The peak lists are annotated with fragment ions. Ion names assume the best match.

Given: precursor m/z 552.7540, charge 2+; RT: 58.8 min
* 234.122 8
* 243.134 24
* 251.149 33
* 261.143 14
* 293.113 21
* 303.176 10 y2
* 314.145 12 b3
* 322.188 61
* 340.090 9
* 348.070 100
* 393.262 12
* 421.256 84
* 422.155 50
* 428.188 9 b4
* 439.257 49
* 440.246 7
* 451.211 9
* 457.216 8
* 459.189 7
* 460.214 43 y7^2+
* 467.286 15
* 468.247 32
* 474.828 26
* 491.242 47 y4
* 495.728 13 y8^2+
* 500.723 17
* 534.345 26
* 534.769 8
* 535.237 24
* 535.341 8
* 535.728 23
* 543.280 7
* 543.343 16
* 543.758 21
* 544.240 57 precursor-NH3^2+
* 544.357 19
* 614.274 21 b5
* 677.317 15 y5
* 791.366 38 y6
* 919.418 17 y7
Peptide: NAQNWGMQR
Conf.: almost certain
Calculated monoisotopic mass: 1103.4931 Da; Error: +0.3 ppm; Share of listed intensity explained: 28%; Bonds covered: 6 of 8; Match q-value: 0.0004; Species: Homo sapiens

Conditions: Sample organism: Homo sapiens. Experimental condition: material: peripheral blood mononuclear cells; clinical group: acute myeloid leukemia; extract: HLA-bound peptides (immunoprecipitation). Which protease was used? None; the peptides were measured undigested. The method of fragmentation was CID.